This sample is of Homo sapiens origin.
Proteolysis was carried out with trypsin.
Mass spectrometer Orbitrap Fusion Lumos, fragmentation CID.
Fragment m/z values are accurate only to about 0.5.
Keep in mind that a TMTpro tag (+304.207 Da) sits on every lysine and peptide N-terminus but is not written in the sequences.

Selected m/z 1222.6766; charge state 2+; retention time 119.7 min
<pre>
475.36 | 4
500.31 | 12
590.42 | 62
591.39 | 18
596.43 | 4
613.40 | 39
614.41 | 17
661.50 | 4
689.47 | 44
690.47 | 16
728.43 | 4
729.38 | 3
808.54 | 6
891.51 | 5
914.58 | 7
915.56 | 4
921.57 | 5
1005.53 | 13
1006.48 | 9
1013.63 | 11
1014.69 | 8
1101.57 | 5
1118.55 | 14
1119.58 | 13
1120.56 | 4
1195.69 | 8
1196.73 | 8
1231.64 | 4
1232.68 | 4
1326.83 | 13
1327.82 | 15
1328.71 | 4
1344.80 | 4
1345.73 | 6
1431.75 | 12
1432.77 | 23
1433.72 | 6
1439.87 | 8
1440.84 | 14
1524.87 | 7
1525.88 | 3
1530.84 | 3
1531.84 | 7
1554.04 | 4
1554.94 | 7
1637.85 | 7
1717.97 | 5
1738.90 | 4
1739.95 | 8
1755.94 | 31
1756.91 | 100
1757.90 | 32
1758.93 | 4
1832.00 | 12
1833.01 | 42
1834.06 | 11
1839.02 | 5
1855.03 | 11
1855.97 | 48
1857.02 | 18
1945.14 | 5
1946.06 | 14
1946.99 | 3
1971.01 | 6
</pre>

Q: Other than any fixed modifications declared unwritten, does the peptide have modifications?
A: None.

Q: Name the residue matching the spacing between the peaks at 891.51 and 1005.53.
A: For a gap of 114.02, the match is asparagine (N), with residue mass 114.04.

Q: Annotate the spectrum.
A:
500.31: y4
613.40: y5 +L
728.43: y6 +D
891.51: y7 +Y
1005.53: y8 +N
1118.55: y9 +I
1231.64: y10 +I
1344.80: y11 +L
1431.75: y12 +S
1530.84: y13 +V
1755.94: y15 +PQ
1855.03: y16 +V
475.36: b2 +GL
590.42: b3 +D
689.47: b4 +V
914.58: b6 +PQ
1013.63: b7 +V
1326.83: b10 +SLI
1439.87: b11 +I
1554.04: b12 +N
1832.00: b14 +YD
1945.14: b15 +L
596.43: y5-17
1101.57: y9-17
1327.82: y11-17
1738.90: y15-17
1195.69: b9-18
1196.73: b9-17
661.50: a4
591.39: b3 isotope
614.41: y5 isotope
690.47: b4 isotope
915.56: b6 isotope
1006.48: y8 isotope
1014.69: b7 isotope
1328.71: y11-17 isotope

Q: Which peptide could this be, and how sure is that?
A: GLDVPQVSLIINYDLPNNR (very high)

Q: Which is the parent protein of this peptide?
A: Eukaryotic initiation factor 4A-III (EIF4A3, P38919), residues 340 to 358.